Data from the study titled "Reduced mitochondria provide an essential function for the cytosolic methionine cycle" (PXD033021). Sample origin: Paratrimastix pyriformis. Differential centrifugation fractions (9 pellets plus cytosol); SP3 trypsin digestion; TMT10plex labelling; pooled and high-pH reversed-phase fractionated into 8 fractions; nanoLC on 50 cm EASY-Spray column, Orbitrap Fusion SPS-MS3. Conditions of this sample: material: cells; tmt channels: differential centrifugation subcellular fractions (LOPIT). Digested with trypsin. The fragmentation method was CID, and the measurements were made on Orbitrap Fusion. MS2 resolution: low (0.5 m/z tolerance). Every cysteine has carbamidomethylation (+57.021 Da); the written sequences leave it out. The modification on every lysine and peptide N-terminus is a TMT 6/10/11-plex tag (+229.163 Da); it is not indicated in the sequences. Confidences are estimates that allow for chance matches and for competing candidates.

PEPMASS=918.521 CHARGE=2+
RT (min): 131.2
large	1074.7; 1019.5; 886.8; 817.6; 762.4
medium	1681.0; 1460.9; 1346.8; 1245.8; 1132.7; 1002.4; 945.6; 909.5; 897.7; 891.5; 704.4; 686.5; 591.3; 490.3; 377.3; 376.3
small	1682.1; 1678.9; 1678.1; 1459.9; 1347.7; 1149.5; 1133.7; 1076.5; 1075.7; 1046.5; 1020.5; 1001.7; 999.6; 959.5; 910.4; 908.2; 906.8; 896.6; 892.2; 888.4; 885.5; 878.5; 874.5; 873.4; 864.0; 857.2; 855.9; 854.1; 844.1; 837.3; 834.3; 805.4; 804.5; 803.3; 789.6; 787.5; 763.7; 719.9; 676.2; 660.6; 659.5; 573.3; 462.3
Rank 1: FLTLLQEPCEK, 0.99
PTMs: only the fixed ones | Molecular formula: C78[13C]8H140N16[15N]2O23S | Theoretical neutral mass: 1835.0269 Da | Backbone bonds with an ion: 8 of 10 | From protein: Dynein heavy chain 2 (PAPYR_7518, A0ABQ8UCZ1) | Residues: 198-208 | Observed mass: 1835.027 Da | Stretches of unproven order: P8-E10
Labelled peaks:
mz,ion
376.3,y1
377.3,b1
462.3,a2
490.3,b2
573.3,b3-H2O
591.3,b3
686.5,b4-H2O
704.4,b4
762.4,y4
789.6,a5
817.6,b5
891.5,y5
909.5,prec-H2O 2+
945.6,b6
1002.4,y6-NH3
1019.5,y6
1020.5,y6 isotope
1074.7,b7
1075.7,b7 isotope
1132.7,y7
1133.7,y7 isotope
1245.8,y8
1346.8,y9
1347.7,y9 isotope
1459.9,y10
1460.9,b10